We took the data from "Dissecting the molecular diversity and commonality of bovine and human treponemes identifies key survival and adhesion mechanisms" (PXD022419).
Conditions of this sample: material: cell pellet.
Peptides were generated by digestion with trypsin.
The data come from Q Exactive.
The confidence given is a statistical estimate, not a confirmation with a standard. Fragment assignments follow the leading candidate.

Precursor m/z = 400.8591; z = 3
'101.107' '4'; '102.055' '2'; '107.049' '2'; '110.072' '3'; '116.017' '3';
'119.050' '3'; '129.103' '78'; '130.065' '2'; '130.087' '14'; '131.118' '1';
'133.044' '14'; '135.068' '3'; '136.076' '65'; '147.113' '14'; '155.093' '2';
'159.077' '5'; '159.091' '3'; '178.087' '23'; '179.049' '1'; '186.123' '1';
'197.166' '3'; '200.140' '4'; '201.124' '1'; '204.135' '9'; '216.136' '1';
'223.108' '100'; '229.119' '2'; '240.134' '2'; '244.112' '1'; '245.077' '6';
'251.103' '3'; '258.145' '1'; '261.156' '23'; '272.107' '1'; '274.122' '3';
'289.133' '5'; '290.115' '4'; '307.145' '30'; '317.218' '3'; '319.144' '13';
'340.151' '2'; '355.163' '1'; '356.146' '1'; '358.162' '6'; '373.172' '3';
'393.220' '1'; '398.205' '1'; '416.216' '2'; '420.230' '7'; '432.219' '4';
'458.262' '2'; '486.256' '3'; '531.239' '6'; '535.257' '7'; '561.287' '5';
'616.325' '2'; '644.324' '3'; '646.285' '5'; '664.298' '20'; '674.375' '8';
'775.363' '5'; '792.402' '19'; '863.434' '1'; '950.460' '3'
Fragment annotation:
223.108: a2
129.103: y1-H2O
136.076: imm(Y)
307.145: y2
664.298: y5
792.402: y6
147.113: y1
133.044: imm(C(cam))
130.087: y1-NH3
535.257: y4
420.230: y3
358.162: internal-EDI
245.077: internal-ED
646.285: y5-H2O
775.363: y6-NH3
289.133: y2-H2O
159.077: internal-SA
290.115: y2-NH3
200.140: internal-AK
101.107: imm(K)
432.219: y7^2
251.103: b2
274.122: internal-IC(cam)
373.172: internal-KED
950.460: y8
229.119: internal-DI
102.055: imm(E)
340.151: internal-EDI-H2O
416.216: internal-SAKE
240.134: internal-KE-H2O
201.124: internal-DI-CO
863.434: y7
258.145: internal-KE
355.163: internal-KED-H2O
Possible identities:
1. SYSAKEDIC(cam)K (confidence 99%)
Mods: carbamidomethylation on C9
Precursor mass error: +5.2 ppm
Explained intensity: 77%
Bonds covered: 8 of 9
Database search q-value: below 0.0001
Source protein: Glycoside hydrolase (FUT82_05255, A0A0B7GQ98)
Location: 6-15
Apparently also in the isolation window: KLDELGK (2+, m/z 401.74): y2 204.135, y3 317.218, b4 486.256, y5 561.287, y6 674.375